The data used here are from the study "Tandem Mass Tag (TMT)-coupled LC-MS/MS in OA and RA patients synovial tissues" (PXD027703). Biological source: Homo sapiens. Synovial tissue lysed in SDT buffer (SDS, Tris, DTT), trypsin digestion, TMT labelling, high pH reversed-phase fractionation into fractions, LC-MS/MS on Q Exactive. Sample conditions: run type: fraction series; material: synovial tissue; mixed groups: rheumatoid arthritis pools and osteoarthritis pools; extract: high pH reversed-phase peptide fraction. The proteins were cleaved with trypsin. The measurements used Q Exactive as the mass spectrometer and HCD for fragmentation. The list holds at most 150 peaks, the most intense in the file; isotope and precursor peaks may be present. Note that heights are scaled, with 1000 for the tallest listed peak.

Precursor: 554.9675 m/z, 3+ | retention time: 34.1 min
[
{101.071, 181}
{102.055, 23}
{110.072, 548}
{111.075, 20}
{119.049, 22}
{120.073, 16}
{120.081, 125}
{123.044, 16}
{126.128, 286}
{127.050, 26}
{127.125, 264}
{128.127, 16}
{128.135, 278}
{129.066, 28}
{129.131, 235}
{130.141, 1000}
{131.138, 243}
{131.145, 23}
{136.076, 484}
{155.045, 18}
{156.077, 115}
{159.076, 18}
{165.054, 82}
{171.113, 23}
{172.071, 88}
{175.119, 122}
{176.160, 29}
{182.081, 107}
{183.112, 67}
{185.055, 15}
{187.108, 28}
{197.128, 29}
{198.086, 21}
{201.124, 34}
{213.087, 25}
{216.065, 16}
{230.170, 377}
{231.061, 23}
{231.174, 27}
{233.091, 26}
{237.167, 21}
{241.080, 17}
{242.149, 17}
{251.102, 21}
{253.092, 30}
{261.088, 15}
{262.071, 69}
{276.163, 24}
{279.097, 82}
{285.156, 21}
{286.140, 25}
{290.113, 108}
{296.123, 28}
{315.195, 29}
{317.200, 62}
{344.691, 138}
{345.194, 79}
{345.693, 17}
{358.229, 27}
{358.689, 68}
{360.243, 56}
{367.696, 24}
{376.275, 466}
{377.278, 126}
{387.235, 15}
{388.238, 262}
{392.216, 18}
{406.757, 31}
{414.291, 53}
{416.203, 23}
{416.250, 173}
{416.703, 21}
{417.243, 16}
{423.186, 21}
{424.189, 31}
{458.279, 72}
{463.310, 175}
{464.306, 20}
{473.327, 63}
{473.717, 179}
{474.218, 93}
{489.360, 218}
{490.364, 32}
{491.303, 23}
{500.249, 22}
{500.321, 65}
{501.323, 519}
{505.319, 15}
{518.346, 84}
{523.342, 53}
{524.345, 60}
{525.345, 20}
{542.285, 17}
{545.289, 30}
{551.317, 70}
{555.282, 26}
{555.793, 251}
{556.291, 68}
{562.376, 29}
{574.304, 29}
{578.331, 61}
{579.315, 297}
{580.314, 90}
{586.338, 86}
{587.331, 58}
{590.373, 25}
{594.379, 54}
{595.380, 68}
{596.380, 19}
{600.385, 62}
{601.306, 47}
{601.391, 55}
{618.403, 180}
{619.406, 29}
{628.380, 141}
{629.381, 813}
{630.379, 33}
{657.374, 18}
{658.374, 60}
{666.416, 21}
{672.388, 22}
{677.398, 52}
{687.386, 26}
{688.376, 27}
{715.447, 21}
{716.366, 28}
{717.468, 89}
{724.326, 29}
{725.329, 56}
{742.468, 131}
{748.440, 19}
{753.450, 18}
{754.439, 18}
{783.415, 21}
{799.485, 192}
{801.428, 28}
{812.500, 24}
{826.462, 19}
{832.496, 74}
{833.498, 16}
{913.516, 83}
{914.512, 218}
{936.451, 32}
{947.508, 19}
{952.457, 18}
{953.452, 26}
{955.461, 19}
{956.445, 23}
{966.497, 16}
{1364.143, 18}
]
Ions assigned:
y1 +K[+229.1629]: 376.275
y2 +L: 489.360
y3 +E: 618.403
y4 +V: 717.468
y5 +D: 832.496
b1 +[+229.1629]-W: 416.250
b2 +Y: 579.315
b3 +H: 716.366
b3²⁺: 358.689
b4²⁺ +N[+0.9840]: 416.203
b5²⁺ +D: 473.717
y3-H2O: 600.385
a2: 551.317
a3: 688.376
imm E: 102.055
imm H: 110.072
imm Y: 136.076
cleaved tag: 230.170
tag reporter: 126.128
tag reporter: 127.125
tag reporter: 128.127
tag reporter: 128.135
tag reporter: 129.131
tag reporter: 130.141
tag reporter: 131.138
tag reporter: 131.145
imm H M+1: 111.075
cleaved tag M+1: 231.174
y1 M+1: 377.278
b4²⁺ M+1: 416.703
b5²⁺ M+1: 474.218
y2 M+1: 490.364
b2 M+1: 580.314
y3 M+1: 619.406
y5 M+1: 833.498
Putative IDs:
1. [+229.1629]-WYHN[+0.9840]DVELK[+229.1629], probability 99%
Modified residues: a TMT 6/10/11-plex tag on the N-terminus, deamidation on N4 and a TMT 6/10/11-plex tag on K9
Elemental formula: C72[13C]8H117N15[15N]2O21
Calculated monoisotopic mass: 1661.8819 Da
Intensity explained: 47%
Cleavages seen: 8 of 8
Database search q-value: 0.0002
Protein: Titin (TTN, Q8WZ42)
Taxon: Homo sapiens
Neutral mass: 1661.881 Da